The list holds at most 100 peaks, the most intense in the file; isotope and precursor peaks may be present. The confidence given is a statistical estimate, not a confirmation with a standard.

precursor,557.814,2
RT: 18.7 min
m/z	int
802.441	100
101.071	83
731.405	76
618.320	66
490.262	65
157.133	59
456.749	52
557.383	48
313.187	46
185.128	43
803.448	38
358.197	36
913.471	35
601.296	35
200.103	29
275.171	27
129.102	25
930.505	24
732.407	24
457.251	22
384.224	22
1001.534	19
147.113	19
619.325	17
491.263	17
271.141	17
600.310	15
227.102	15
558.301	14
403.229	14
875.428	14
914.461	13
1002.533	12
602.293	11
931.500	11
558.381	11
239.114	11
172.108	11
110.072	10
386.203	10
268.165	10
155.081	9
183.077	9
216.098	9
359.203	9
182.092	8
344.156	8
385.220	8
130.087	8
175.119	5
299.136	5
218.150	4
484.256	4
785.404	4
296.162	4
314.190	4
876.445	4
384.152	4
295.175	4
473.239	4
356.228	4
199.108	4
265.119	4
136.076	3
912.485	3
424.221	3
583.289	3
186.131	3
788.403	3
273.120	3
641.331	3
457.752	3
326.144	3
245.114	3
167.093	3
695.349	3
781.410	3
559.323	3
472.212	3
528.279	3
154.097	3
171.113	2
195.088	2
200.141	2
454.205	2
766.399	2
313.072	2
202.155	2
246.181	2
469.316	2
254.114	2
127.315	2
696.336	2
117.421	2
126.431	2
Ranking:
1. LAQAIQSQGAK (almost certain)
Mods: none; Monoisotopic mass: 1113.6142 Da; Bonds covered: 10 of 10; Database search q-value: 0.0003; Order taken from the database: none
Peak assignments: immonium Q = 101.071; y1-18 = 129.102; y1-17 = 130.087; y1 = 147.113; a2 = 157.133; int. AQ-28 = 172.108; b2 = 185.128; b2 M+1 = 186.131; int. AQ = 200.103; y2-18 = 200.141; int. QS = 216.098; y2 = 218.150; int. AQA = 271.141; int. SQG = 273.120; y3 = 275.171; b3-18 = 295.175; b3-17 = 296.162; b3 = 313.187; b3 M+1 = 314.190; int. QSQ-18 = 326.144; int. QSQ = 344.156; a4 = 356.228; b4 = 384.224; y4-18 = 385.220; y4-17 = 386.203; y4 = 403.229; y9-18^2+ = 456.749; y9-18^2+ M+1 = 457.251; y9-18^2+ M+2 = 457.752; y5-17 = 473.239; y5 = 490.262; y5 M+1 = 491.263; y6-18 = 600.310; y6-17 = 601.296; y6 = 618.320; y6 M+1 = 619.325; y7 = 731.405; y7 M+1 = 732.407; y8 = 802.441; y8 M+1 = 803.448; y9-18 = 912.485; y9-17 = 913.471; y9 = 930.505; y9 M+1 = 931.500; y10 = 1001.534; y10 M+1 = 1002.533

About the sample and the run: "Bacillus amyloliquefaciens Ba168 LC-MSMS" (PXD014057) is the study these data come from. The sample was sourced from Bacillus amyloliquefaciens. The sample: strain: Ba168 (CGMCC 6462); material: culture supernatant proteins; medium: inorganic nitrogen medium (glucose, ammonium sulfate); time: 72 h; extract: ammonium sulfate precipitate, tryptic digest. Digest: trypsin. Note that the instrument was Q Exactive.